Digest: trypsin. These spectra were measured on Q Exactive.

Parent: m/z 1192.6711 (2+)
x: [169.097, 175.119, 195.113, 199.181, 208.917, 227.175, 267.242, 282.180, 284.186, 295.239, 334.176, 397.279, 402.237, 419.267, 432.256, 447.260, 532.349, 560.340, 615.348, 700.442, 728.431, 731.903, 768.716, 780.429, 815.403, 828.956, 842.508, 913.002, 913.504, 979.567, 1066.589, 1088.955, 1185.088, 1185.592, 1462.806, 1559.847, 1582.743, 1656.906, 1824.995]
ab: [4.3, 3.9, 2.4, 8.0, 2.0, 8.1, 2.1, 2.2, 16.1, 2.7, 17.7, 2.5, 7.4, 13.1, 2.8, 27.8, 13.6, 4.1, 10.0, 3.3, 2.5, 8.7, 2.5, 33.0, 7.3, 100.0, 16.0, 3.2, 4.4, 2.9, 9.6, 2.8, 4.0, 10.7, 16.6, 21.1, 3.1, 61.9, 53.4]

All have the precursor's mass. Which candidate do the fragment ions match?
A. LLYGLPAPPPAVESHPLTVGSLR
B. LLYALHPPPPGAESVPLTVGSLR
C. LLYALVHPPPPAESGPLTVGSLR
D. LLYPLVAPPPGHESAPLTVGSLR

A, LLYGLPAPPPAVESHPLTVGSLR. Series b and y, matched ions: 17 for A, 4 for B, 4 for C and 4 for D.

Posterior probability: 99%
Explained peaks:
* 169.10 = internal-PA
* 175.12 = y1
* 195.11 = internal-PP
* 199.18 = a2
* 227.18 = b2
* 282.18 = internal-LPA
* 334.18 = internal-LYG
* 419.27 = a4
* 432.26 = y4
* 447.26 = b4
* 532.35 = a5
* 560.34 = b5
* 615.35 = y6-NH3
* 700.44 = a7
* 728.43 = b7
* 731.90 = y14++
* 780.43 = y15++
* 828.96 = y16++
* 842.51 = y8
* 913.00 = y18++
* 913.50 = y18++ 13C
* 979.57 = y9
* 1066.59 = y10
* 1462.81 = y14
* 1559.85 = y15
* 1656.91 = y16
* 1825.00 = y18